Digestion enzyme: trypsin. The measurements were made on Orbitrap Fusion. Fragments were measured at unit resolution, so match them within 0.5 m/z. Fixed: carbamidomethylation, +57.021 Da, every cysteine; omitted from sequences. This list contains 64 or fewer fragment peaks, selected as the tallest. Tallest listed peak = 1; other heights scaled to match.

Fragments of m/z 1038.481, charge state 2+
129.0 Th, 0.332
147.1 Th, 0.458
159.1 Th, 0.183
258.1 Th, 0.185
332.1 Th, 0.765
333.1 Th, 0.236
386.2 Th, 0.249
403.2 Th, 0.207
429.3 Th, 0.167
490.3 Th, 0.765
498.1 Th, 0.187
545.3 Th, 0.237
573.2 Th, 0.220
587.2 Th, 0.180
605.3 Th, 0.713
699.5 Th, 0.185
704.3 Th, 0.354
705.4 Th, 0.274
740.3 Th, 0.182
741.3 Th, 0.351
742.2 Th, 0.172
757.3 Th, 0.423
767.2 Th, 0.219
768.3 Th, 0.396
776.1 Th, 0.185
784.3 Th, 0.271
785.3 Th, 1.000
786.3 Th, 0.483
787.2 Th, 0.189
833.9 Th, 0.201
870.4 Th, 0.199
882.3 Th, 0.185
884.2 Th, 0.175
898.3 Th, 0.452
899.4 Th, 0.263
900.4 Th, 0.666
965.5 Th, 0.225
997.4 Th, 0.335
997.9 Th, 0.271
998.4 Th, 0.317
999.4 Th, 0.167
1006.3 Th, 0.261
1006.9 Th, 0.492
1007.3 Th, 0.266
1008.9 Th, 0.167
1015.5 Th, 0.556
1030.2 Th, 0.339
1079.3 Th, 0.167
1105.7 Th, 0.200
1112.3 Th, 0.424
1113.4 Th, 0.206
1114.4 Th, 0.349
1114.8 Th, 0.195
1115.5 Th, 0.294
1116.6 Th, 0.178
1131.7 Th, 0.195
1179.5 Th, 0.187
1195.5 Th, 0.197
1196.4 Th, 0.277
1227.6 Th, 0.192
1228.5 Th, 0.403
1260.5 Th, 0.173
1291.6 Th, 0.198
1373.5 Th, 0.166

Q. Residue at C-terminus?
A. Lysine [K].

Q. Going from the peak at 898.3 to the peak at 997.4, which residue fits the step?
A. Difference 99.1, in line with valine (V) (residue mass 99.1).

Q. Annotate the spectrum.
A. 147.1: y1 +K, 332.1: y3 +GQ, 403.2: y4 +A, 490.3: y5 +S, 605.3: y6 +D, 704.3: y7 +V, 1079.3: y10 +DM(ox)I, 1291.6: y12 +LV, 785.3: b7, 898.3: b8 +L, 997.4: b9 +V, 1112.3: b10 +D, 965.5: b18²⁺, 129.0: y1-H2O, 258.1: y2-NH3, 386.2: y4-NH3, 587.2: y6-H2O, 767.2: b7-H2O, 768.3: b7-NH3, 757.3: a7, 870.4: a8, 786.3: b7 13C, 899.4: b8 13C, 1113.4: b10 13C

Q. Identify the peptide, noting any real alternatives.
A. DTETSNHLVDM(ox)IVDSAGQK
Estimated probability: 0.99

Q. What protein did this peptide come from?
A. 6-phosphogluconate dehydrogenase, decarboxylating (Tery_1834, Q114I4), residues 244 to 262.

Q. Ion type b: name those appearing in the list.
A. b7, b8, b9, b10 and b18.

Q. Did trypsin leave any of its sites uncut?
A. No missed cleavages.